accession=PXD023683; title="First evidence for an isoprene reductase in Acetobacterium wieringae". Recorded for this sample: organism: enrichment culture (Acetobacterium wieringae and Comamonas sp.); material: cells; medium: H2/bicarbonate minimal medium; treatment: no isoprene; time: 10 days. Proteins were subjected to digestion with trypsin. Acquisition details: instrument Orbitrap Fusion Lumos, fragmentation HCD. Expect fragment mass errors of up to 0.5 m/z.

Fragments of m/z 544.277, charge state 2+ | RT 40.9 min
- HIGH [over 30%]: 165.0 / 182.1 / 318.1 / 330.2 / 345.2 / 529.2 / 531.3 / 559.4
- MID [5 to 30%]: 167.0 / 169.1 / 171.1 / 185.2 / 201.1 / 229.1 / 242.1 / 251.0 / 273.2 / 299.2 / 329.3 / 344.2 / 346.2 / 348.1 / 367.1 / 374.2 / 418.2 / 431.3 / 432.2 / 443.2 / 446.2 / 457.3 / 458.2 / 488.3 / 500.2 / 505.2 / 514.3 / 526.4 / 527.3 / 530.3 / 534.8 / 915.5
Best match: GLFLGAPSYY
Conf.: 99%
Alternatives: none in contention
Molecular formula: C54H74N10O14
Monoisotopic mass: 1086.5386 Da
Explained intensity: 44%
Backbone bonds with an ion: 8 of 9
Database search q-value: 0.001
Neutral mass: 1086.539 Da
Termini: one end was not made by the enzyme
Stretches of unproven order: G1-L2
Assigned peaks: y1 182.1, y2 345.2, y3 432.2, y4 529.2, b2 171.1, b3 318.1, b4 431.3, b5 488.3, b6 559.4, y4 iso1 530.3